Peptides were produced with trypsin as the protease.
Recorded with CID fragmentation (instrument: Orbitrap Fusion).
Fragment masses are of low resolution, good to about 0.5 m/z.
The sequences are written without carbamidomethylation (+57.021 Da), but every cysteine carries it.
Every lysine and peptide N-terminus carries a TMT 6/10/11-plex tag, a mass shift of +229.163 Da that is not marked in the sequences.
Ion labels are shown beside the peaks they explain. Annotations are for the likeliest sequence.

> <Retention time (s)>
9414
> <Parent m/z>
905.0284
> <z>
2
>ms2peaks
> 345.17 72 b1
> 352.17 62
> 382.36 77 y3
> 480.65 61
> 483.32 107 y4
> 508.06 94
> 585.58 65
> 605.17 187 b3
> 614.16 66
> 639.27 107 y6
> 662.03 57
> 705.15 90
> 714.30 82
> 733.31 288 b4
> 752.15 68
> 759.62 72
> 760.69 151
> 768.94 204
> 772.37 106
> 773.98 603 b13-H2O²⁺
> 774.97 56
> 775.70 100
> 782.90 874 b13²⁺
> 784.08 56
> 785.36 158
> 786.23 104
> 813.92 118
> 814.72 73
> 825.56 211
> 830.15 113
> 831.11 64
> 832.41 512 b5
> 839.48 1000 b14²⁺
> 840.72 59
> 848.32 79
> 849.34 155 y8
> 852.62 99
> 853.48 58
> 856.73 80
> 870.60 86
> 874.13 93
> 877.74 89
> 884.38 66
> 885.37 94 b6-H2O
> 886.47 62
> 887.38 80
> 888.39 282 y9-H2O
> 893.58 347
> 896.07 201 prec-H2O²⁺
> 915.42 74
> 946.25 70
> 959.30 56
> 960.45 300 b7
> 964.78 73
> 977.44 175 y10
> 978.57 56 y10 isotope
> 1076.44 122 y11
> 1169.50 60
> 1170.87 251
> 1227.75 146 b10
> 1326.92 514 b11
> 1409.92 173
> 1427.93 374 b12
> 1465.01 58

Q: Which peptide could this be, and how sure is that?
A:
  DFLQVAGPLGVTHLL	firm, 99%

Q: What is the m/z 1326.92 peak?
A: The m/z 1326.92 peak is b11, meaning the first 11 residues (DFLQVAGPLGV), charge 1+.

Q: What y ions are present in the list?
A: y3, y4, y6, y8, y10 and y11.

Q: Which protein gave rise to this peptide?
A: Brix domain (PAPYR_10526, A0ABQ8U9Y7), residues 69 to 83.